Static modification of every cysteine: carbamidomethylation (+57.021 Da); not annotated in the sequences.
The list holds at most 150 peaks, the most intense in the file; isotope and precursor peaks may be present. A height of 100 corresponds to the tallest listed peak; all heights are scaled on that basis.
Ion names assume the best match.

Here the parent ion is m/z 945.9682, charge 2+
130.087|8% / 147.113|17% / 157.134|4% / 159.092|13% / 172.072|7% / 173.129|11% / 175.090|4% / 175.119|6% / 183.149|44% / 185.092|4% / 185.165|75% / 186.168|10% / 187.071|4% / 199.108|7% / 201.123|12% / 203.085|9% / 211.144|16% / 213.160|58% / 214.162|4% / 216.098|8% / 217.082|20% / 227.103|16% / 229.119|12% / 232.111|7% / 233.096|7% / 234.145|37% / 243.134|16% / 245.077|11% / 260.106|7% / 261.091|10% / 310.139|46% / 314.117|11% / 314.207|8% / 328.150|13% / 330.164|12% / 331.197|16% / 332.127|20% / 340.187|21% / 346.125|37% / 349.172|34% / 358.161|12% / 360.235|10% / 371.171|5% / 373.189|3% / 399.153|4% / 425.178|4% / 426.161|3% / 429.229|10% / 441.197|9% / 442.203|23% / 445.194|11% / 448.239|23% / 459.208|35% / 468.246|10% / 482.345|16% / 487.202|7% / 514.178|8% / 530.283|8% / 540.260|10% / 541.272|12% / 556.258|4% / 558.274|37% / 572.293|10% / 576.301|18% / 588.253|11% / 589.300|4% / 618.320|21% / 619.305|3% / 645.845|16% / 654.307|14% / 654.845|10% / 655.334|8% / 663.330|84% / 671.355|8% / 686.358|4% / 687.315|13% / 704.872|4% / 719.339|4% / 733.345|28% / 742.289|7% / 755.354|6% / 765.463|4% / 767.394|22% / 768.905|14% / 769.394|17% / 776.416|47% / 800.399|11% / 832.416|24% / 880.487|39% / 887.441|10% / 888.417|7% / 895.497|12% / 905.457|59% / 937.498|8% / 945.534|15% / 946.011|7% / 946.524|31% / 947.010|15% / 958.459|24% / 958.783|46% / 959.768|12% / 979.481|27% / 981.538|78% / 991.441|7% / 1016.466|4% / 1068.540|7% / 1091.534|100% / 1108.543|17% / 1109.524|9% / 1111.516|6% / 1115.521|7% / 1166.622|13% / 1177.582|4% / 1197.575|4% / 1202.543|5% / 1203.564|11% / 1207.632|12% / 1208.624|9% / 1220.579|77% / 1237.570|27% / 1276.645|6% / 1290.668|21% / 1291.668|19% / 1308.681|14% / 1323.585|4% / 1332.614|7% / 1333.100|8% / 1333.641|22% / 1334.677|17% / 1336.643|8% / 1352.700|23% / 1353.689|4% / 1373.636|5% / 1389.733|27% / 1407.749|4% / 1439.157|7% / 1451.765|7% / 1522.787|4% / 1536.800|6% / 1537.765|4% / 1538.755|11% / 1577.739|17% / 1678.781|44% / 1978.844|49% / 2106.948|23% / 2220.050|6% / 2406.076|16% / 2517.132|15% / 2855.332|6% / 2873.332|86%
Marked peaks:
130.09  y1-NH3
147.11  y1
159.09  imm. W
185.17  a2
186.17  a2 13C
213.16  b2
214.16  b2 13C
234.15  y2
314.21  b3
330.16  int. EIS
346.13  int. TDE
349.17  y3
358.16  int. DEL
429.23  b4
445.19  int. VTDE
448.24  y4
459.21  int. TDEL
487.20  int. DELE
530.28  a5
540.26  b5-H2O
558.27  b5
576.30  y5
663.33  y6
671.36  b6
776.42  y7
800.40  b7
887.44  y8-H2O
905.46  y8
1091.53  y9
1115.52  b9
1203.56  y10-NH3
1220.58  y10
1577.74  y13
1678.78  y14
Plausible peptides:
* IVTDELEWEISQVDSK (prob. 99%)
Formula: C83H131N19O31
Calculated monoisotopic mass: 1889.9258 Da
Precursor error: -2.1 ppm
Backbone bonds with an ion: 14 of 15
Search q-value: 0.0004
Protein's organism: Nematostella vectensis
Order not shown by the fragments: I1-V2

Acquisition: Taxon: Nematostella vectensis. The digesting enzyme was trypsin. The experiment used Q Exactive as its mass spectrometer. Processing: isotope clusters collapsed and converted to charge 1; other peaks left as measured.